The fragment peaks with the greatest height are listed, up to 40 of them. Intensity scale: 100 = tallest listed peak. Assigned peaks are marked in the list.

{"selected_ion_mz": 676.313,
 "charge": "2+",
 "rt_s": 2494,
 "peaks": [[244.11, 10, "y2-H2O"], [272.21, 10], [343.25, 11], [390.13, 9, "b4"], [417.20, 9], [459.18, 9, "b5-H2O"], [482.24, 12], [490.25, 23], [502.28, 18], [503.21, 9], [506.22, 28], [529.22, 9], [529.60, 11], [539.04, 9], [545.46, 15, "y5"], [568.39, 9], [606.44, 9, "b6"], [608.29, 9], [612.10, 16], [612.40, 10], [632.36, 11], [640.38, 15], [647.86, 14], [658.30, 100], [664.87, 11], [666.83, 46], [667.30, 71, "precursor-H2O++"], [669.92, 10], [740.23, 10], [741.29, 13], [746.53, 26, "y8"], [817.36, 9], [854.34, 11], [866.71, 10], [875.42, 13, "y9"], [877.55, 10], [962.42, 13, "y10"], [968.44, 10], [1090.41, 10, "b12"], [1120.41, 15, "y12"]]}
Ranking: {"AC(cam)GTSEGSGLGLSR": "99%"}
PTMs: carbamidomethylation on C2; Molecular formula: C52H90N18O22S; Theoretical neutral mass: 1350.6198 Da; Share of listed intensity explained: 30%; Protein: PDZ domain-containing protein (AB1Y20_001530, A0AB34K8X7); Position in protein: 775-788; Species: Prymnesium parvum; Order taken from the database: A1-C2, G3-T4, G7-G9, L10-L12, S13-R14

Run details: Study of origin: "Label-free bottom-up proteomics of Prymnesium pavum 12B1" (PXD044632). The analysed material came from Prymnesium parvum. Sample conditions: strain: 12B1; material: lyophilized cell pellet; extract: tryptic peptides (urea/SDS lysate). The peptides come from proteins digested with trypsin. Note that the data were acquired on Orbitrap Fusion with CID fragmentation. Fragment m/z values are accurate only to about 0.5.